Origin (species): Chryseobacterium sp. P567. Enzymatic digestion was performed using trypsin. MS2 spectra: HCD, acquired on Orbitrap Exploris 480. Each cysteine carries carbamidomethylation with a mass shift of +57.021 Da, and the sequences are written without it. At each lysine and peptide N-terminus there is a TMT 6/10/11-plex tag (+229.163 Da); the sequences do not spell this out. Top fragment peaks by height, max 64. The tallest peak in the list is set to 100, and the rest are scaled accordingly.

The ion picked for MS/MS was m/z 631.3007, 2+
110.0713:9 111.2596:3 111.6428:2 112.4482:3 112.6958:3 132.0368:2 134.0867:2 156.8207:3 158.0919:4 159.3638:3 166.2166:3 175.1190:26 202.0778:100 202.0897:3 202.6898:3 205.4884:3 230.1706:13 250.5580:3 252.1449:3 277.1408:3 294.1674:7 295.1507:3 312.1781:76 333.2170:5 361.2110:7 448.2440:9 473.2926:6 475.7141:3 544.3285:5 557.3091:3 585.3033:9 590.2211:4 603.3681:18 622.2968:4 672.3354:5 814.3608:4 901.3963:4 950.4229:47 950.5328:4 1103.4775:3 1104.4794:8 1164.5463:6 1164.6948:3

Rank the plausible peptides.
MSHSYDHR
Confidence: near certain

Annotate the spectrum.
* 312.1781 = y2
* 950.4229 = b6
* 175.1190 = y1
* 230.1706 = cleaved tag
* 448.2440 = b2
* 110.0713 = immonium H
* 585.3033 = b3
* 361.2110 = b1
* 294.1674 = y2-18
* 672.3354 = b4
* 333.2170 = a1
* 622.2968 = parent-18^2
* 901.3963 = y7
* 814.3608 = y6
* 158.0919 = y1-17
* 557.3091 = a3
* 295.1507 = y2-17
* 475.7141 = b6^2

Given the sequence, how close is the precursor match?
Referenced to the computed m/z of 631.3009, the error is -0.3 ppm.